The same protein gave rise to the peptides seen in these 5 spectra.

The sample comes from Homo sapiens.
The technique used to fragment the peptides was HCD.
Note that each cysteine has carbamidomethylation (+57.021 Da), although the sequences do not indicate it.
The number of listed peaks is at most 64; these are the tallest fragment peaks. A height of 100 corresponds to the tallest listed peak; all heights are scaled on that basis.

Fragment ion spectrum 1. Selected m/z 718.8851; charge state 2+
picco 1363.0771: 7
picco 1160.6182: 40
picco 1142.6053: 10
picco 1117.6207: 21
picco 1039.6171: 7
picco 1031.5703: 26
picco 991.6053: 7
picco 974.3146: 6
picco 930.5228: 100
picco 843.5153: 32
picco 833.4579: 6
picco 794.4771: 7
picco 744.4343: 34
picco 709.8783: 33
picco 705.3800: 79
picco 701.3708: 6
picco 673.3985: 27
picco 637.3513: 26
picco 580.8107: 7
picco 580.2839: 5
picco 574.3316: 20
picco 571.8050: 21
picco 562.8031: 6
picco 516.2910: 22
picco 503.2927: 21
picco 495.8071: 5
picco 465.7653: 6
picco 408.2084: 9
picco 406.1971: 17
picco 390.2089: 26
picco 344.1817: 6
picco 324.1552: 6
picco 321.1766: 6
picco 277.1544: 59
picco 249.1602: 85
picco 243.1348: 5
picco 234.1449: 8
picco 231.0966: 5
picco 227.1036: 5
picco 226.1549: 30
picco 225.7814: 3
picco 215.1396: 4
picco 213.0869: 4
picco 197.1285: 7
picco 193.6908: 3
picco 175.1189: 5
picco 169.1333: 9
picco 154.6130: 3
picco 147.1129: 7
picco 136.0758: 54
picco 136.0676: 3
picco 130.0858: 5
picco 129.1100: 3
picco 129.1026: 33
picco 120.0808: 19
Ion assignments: {"y1-H2O": 129.1026, "y1-NH3": 130.0858, "immonium Y": 136.0758, "y1": 147.1129, "ET-H2O internal": 213.0869, "LE-CO internal": 215.1396, "PK internal": 226.1549, "ET internal": 231.0966, "y2": 234.1449, "LE internal": 243.1348, "a2": 249.1602, "b2": 277.1544, "y3": 321.1766, "LET internal": 344.1817, "b3": 406.1971, "y4": 408.2084, "y9++": 465.7653, "y10++": 516.2910, "y11-H2O++": 571.8050, "y11++": 580.8107, "y12++": 637.3513, "y7": 705.3800, "precursor-H2O++": 709.8783, "y9": 930.5228, "y10": 1031.5703, "y11-H2O": 1142.6053, "y11": 1160.6182}
What it could be:
  YLETPKPSISSSK [0.99]

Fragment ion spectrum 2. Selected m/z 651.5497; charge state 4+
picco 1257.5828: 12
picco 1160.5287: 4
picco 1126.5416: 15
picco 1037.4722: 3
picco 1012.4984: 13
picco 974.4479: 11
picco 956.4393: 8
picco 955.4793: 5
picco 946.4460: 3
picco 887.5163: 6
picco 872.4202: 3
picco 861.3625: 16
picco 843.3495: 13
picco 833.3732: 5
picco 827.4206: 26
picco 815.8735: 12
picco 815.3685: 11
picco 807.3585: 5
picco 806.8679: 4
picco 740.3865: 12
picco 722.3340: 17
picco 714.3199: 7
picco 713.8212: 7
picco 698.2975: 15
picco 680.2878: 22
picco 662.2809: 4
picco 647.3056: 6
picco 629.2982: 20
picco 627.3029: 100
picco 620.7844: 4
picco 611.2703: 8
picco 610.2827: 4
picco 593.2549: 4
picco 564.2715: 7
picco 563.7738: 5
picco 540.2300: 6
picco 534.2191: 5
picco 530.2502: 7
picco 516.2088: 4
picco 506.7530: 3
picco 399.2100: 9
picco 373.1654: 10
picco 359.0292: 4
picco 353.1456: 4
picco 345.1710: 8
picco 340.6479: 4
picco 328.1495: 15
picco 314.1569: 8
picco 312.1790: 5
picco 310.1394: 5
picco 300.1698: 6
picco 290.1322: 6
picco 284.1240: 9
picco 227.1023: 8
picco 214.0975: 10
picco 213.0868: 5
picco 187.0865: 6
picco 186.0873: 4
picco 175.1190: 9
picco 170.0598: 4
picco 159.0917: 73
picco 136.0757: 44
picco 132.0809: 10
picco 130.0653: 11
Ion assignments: {"immonium Y": 136.0757, "immonium W": 159.0917, "y1": 175.1190, "GQ internal": 186.0873, "PD internal": 213.0868, "b2": 227.1023, "PDA internal": 284.1240, "LW internal": 300.1698, "b3-H2O": 310.1394, "y2": 312.1790, "y5++": 314.1569, "b3": 328.1495, "WW-CO internal": 345.1710, "WW internal": 373.1654, "y3": 399.2100, "y9++": 506.7530, "y4": 530.2502, "PDASY internal": 534.2191, "b5": 540.2300, "y10++": 563.7738, "y10++ M+1": 564.2715, "b6-H2O": 593.2549, "y5-NH3": 610.2827, "b6": 611.2703, "y11-NH3++": 620.7844, "y5": 627.3029, "y11++": 629.2982, "PDASYL internal": 647.3056, "b7-H2O": 680.2878, "b7": 698.2975, "y12-NH3++": 713.8212, "y12-NH3++ M+1": 714.3199, "y12++": 722.3340, "y6": 740.3865, "y13-NH3++": 806.8679, "y13++": 815.3685, "y13++ M+1": 815.8735, "y7": 827.4206, "a8": 833.3732, "b8-H2O": 843.3495, "b8": 861.3625, "a9": 946.4460, "y8": 955.4793, "b9-H2O": 956.4393, "b9": 974.4479, "y9": 1012.4984, "y10": 1126.5416, "b10": 1160.5287, "y11": 1257.5828}
What it could be:
  PETPDASYLWWMNGQSLPMSHR [0.99]

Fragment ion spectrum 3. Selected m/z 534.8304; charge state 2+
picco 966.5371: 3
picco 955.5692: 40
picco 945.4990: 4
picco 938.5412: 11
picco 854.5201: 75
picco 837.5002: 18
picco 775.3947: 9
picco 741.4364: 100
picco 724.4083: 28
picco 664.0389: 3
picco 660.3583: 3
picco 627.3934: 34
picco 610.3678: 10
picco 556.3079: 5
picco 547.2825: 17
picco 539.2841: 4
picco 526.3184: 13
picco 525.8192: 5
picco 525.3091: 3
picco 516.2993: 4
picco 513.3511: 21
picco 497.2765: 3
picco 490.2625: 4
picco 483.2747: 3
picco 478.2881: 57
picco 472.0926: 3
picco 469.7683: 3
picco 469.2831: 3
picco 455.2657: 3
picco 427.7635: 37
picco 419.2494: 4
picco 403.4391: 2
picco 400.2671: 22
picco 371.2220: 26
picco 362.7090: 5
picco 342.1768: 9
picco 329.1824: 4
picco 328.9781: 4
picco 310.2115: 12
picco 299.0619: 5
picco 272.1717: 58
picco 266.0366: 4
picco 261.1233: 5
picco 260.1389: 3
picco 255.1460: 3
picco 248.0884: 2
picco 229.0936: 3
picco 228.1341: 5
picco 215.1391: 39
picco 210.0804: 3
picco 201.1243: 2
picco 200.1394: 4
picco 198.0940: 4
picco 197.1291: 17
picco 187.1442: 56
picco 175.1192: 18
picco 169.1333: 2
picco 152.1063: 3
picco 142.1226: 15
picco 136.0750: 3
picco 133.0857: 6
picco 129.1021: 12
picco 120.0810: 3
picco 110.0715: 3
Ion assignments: {"y1": 175.1192, "a2": 187.1442, "b2-H2O": 197.1291, "IN-CO internal": 200.1394, "b2": 215.1391, "IN internal": 228.1341, "NN internal": 229.0936, "y2-NH3": 255.1460, "y2": 272.1717, "b3-H2O": 310.2115, "TIN internal": 329.1824, "INN internal": 342.1768, "y6-NH3++": 362.7090, "y6++": 371.2220, "y3": 400.2671, "y7-NH3++": 419.2494, "y7++": 427.7635, "y8-H2O++": 469.2831, "y8++": 478.2881, "y4": 513.3511, "precursor-H2O++": 525.8192, "precursor-NH3++": 526.3184, "b5-NH3": 539.2841, "b5": 556.3079, "y5-NH3": 610.3678, "y5": 627.3934, "y6-NH3": 724.4083, "y6": 741.4364, "y7-NH3": 837.5002, "y7": 854.5201, "y8-NH3": 938.5412, "y8": 955.5692}
What it could be:
  ITINNLKPR [0.99]

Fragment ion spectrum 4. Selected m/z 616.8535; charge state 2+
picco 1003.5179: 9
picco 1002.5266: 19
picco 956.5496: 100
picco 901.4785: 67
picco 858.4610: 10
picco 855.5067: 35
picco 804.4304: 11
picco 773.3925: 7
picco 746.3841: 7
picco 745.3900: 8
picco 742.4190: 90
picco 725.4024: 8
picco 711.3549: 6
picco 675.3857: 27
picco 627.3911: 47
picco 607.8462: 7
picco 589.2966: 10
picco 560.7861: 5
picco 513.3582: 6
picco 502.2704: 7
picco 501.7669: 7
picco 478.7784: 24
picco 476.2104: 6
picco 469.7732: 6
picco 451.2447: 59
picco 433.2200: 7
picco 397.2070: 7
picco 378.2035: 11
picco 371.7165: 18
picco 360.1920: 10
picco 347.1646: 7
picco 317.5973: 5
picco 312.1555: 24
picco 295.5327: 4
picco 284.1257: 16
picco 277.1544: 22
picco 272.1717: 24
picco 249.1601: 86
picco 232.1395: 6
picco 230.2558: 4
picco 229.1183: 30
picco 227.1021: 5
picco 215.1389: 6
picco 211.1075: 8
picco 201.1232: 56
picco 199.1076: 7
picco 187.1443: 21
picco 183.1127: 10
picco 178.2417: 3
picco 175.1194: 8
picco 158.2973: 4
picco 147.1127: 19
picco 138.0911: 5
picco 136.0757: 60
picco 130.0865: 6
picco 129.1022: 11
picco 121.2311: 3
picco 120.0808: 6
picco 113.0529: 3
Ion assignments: {"immonium Y": 136.0757, "y1": 175.1194, "IT-CO internal": 187.1443, "IN[Deamidated]-CO internal": 201.1232, "IT internal": 215.1389, "IN[Deamidated] internal": 229.1183, "a2": 249.1601, "y2": 272.1717, "b2": 277.1544, "b3-H2O": 360.1920, "y6++": 371.7165, "b3": 378.2035, "y8-H2O++": 469.7732, "y8++": 478.7784, "y4": 513.3582, "b5-NH3": 589.2966, "precursor-H2O++": 607.8462, "y5": 627.3911, "y6-NH3": 725.4024, "y6": 742.4190, "y7": 855.5067, "y8": 956.5496}
What it could be:
  YITIN[Deamidated]NLKPR [0.95]

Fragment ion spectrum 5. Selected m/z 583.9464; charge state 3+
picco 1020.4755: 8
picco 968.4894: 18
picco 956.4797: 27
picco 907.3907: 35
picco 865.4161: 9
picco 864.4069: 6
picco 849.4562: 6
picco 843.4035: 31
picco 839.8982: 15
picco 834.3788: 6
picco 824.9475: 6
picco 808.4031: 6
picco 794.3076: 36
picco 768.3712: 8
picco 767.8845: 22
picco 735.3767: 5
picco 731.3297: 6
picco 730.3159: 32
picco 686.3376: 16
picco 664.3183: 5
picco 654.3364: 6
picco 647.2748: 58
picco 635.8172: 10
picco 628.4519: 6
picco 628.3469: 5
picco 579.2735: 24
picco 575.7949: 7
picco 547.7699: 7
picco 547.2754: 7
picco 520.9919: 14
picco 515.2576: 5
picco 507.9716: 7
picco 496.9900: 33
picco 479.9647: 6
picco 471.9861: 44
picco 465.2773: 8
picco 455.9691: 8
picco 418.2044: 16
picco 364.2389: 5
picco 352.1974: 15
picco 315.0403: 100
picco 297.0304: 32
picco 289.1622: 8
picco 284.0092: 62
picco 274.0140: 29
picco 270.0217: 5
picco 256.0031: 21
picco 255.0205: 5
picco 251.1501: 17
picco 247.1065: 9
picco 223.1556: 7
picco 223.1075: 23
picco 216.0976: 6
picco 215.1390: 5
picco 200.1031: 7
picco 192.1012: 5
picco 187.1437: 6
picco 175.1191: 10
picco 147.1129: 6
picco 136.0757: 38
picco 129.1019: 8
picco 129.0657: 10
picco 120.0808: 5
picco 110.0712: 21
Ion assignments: {"immonium H": 110.0712, "b2": 129.0657, "immonium Y": 136.0757, "y1": 175.1191, "b3": 216.0976, "y2": 289.1622, "TLH internal": 352.1974, "y3": 418.2044, "YTLH internal": 515.2576, "y10-CH4SO++": 547.2754, "y10++": 579.2735, "y11++": 635.8172, "y6": 647.2748, "y12-CH4SO++": 654.3364, "y12++": 686.3376, "y7-CH4SO": 730.3159, "b14++": 731.3297, "y7": 794.3076, "y15++": 839.8982, "y8": 907.3907, "y9-CH4SO": 956.4797, "y9": 1020.4755}
What it could be:
  AGSYTLHIIM[Oxidation]GGDENR [0.99]

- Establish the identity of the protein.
  Pregnancy-specific beta-1-glycoprotein 8 (PSG8, Q9UQ74).

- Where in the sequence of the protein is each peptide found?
  AGSYTLHIIMGGDENR (117-132), YLETPKPSISSSK (143-155), PETPDASYLWWMNGQSLPMSHR (171-192), YITINNLKPR (243-252), ITINNLKPR (244-252).

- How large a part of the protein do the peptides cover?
  Sequence coverage is 14% (61 of 426 residues).